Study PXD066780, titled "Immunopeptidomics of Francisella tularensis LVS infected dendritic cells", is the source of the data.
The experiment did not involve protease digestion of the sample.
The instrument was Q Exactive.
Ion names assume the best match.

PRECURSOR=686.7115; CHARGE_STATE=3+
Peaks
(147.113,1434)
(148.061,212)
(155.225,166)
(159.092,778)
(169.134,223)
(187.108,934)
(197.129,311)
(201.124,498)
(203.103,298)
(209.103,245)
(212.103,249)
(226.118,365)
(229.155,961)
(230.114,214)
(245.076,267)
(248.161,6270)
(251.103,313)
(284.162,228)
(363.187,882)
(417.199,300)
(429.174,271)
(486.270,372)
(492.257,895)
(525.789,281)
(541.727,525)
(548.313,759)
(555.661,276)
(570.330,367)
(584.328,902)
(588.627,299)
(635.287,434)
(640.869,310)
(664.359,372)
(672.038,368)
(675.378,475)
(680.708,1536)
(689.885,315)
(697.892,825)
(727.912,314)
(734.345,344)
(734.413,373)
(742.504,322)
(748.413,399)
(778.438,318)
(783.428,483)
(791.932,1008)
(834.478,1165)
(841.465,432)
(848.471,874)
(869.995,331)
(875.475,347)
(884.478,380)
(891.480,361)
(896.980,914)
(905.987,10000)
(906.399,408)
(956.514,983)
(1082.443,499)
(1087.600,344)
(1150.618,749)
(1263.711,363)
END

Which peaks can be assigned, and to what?
y1 (147.113) | y2 (248.161) | y3 (363.187) | y8 (891.480) | y10 (1087.600) | b8^2+ (486.270) | b10^2+ (584.328) | b11^2+ (640.869) | b12^2+ (697.892) | b13^2+ (748.413) | b14^2+ (791.932) | b15^2+ (848.471) | b16^2+ (905.987) | b17^2+ (956.514) | b9-H2O^2+ (525.789) | b10-NH3 (1150.618) | b11-NH3 (1263.711) | b16-H2O^2+ (896.980) | a2 (201.124) | prec-H2O^3+ (680.708) | internal-PV-CO (169.134) | internal-PV (197.129) | internal-SPV (284.162) | internal-TSLD (417.199)

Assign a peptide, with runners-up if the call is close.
{"EVERRLTSPVINTSLDTK": "99%"}

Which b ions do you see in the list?
b8, b10, b11, b12, b13, b14, b15, b16 and b17.

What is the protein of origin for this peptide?
Ankyrin repeat domain-containing protein 13A (Ankrd13a, Q80UP5, Mus musculus), residues 222 to 239.

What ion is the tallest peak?
At m/z 905.987 the ion is b16^2+, which denotes the first 16 residues (EVERRLTSPVINTSLD), charge 2+.